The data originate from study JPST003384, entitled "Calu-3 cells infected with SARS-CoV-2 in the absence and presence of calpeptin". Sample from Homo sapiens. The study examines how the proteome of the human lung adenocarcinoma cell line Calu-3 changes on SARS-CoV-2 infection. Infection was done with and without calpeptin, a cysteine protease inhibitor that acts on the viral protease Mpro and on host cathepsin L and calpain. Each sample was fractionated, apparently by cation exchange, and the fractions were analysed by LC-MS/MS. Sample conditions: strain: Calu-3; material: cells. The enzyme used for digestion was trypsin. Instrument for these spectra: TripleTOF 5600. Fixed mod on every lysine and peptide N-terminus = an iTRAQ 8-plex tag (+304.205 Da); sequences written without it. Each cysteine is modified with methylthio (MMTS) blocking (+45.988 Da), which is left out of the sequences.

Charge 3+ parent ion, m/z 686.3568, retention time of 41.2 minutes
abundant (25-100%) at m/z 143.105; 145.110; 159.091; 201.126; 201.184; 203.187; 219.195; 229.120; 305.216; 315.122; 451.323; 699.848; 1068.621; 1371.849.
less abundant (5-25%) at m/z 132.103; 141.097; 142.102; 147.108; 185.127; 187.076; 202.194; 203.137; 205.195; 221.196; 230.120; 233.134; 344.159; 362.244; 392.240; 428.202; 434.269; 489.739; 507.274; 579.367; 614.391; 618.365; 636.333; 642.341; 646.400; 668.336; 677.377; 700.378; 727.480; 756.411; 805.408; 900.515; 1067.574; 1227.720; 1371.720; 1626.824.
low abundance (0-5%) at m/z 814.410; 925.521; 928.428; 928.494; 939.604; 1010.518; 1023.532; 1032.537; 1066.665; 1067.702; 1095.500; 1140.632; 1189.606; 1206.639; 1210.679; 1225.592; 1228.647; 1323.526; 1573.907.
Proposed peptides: {"SDNKDDDIDIDAI": 0.90}
Formula: C72[13C]14H141N21[15N]2O34; Calculated monoisotopic mass: 2056.0422 Da; Error: +3.1 ppm; Explained intensity: 14%; Observed mass: 2056.049 Da; Order taken from the database: N3-D6, I8-D9, I10-D11
Assigned peaks: y1 at 132.103; y2-H2O at 185.127; y2 at 203.137; tag ion at 305.216; b1 at 392.240; b2 at 507.274; b6++ at 642.341; b7++ at 699.848; b9-NH3++ at 805.408; b9 at 1626.824